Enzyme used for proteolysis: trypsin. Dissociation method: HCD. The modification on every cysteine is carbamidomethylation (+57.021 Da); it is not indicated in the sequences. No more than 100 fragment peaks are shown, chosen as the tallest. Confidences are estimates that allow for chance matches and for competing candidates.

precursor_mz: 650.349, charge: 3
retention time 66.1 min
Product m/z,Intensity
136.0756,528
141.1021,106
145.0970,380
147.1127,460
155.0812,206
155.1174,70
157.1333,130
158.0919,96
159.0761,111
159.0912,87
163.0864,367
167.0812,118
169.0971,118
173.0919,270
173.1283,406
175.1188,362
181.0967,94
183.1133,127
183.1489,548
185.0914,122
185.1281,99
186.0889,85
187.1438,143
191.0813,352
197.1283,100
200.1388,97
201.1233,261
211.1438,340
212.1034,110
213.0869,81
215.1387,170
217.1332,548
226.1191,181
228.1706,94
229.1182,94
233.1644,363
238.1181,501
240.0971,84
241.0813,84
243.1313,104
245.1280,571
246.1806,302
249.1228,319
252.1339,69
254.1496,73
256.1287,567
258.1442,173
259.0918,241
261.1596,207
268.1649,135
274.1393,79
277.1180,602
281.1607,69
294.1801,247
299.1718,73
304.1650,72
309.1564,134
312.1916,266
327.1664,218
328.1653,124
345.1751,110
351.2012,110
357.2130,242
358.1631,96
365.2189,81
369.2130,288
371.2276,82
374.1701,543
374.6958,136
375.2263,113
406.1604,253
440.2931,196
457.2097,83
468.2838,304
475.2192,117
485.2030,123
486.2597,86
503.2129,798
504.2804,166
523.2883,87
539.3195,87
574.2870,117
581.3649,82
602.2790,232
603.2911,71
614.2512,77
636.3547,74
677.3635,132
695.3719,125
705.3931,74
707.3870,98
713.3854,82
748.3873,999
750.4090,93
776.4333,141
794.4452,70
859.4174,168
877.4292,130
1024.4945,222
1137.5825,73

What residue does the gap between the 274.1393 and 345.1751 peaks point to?
Peak-to-peak difference 71.0358; matches alanine (A), residue mass 71.0371.

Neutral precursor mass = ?
A neutral mass of 1948.025 Da follows from (m/z − 1.00728) × 3.

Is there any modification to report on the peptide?
None.

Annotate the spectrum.
a2 = 145.0970; y1 = 147.1127; b2-H2O = 155.0812; b2 = 173.0919; y2-H2O = 228.1706; y2 = 246.1806; b3-H2O = 256.1287; int. TGV = 258.1442; b3 = 274.1393; int. PLT-H2O = 294.1801; int. PLT = 312.1916; b4-H2O = 327.1664; b4 = 345.1751; y3-H2O = 357.2130; int. EEV = 358.1631; int. PLTG = 369.2130; int. LTGV = 371.2276; int. FEP = 374.1701; y6++ = 374.6958; y3 = 375.2263; int. FEE = 406.1604; int. PLTGV = 468.2838; y4-H2O = 486.2597; int. EPFE = 503.2129; int. PLTGVI = 581.3649; int. PFEEV = 602.2790; b8-H2O = 695.3719; b8 = 713.3854; y6 = 748.3873; b9-H2O = 794.4452; y7-H2O = 859.4174; y7 = 877.4292; y8 = 1024.4945; y9 = 1137.5825

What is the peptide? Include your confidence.
ATTAPLTGVIFEPFEEVK
ID confidence: near certain, 99%
Not ruled out: nothing close